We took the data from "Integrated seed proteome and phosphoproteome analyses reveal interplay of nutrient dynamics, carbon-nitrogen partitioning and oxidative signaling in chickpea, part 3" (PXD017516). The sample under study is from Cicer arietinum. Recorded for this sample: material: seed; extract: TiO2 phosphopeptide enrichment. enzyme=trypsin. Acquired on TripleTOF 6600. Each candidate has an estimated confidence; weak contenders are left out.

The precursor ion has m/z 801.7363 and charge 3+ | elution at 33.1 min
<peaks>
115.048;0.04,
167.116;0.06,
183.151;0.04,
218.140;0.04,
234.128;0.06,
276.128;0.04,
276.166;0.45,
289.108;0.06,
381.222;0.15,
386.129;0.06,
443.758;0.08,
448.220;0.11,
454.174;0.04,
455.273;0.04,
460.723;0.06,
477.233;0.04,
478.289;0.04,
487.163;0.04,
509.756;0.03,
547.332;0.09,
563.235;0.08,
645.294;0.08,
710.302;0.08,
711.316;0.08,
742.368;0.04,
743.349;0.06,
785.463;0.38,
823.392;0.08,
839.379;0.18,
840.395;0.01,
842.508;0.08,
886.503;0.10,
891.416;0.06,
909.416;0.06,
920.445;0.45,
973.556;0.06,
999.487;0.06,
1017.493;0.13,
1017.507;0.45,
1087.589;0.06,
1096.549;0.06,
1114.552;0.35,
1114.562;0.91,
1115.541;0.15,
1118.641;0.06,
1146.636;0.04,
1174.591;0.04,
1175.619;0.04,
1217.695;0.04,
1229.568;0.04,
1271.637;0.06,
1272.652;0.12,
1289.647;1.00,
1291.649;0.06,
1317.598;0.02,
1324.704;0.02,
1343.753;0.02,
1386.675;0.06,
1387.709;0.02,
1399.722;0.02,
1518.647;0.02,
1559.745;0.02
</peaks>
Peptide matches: {"[Gln->pyro-Glu]-QLRPPPLTSNSDPPPIFDGDTR": "99%"}
Modified residues: cyclisation to pyroglutamate on the N-terminus | Calculated mass: 2402.1866 Da | Share of listed intensity explained: 54% | Bonds covered: 14 of 21 | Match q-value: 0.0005 | Taxon: Cicer arietinum | Measured neutral mass: 2402.187 Da | Order not shown by the fragments: Q1-R3, P4-L7, G19-D20, T21-R22
Labelled peaks:
ion	m/z
y2	276.166
y4	448.220
y5	563.235
y6	710.302
y7	823.392
y8	920.445
y8 2+	460.723
y9	1017.493
y10	1114.552
y11	1229.568
b3	381.222
b7	785.463
b8	886.503
b8 2+	443.758
b9	973.556
b10	1087.589
b11	1174.591
b12	1289.647
b13	1386.675
b14 2+	742.368
y9-H2O	999.487
y10-H2O	1096.549
b12-H2O	1271.637